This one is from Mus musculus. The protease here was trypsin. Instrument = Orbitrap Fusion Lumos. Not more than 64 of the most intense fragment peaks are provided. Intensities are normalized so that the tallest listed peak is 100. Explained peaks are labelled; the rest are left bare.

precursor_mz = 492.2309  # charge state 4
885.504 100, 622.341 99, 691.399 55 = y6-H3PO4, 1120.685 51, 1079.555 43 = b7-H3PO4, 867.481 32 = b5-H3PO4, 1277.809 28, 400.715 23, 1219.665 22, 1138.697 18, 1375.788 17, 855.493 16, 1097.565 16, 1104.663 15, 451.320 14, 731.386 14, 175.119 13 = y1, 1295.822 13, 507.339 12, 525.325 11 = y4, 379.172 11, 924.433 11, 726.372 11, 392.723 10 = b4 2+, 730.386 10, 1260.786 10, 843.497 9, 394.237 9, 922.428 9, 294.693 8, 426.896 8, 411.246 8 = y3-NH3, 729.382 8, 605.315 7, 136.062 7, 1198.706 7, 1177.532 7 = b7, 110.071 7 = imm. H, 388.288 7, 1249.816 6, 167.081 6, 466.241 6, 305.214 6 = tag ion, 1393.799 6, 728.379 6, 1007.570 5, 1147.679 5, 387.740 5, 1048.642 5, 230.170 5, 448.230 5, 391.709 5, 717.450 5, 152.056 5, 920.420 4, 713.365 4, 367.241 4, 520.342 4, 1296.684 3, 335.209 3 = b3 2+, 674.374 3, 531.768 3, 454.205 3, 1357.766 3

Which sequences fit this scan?
(tmtpro)-ARHDT(ph)PDPS(ph)PPRR
Posterior probability: 99%

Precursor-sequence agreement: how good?
The calculated m/z equals 492.2309; accordingly, the error equals +0.1 ppm.

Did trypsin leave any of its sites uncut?
2, namely after R2 and R12.

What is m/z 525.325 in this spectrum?
The signal at m/z 525.325 corresponds to y4, namely the last 4 residues (PPRR), charge 1+.

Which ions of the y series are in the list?
y1 and y4.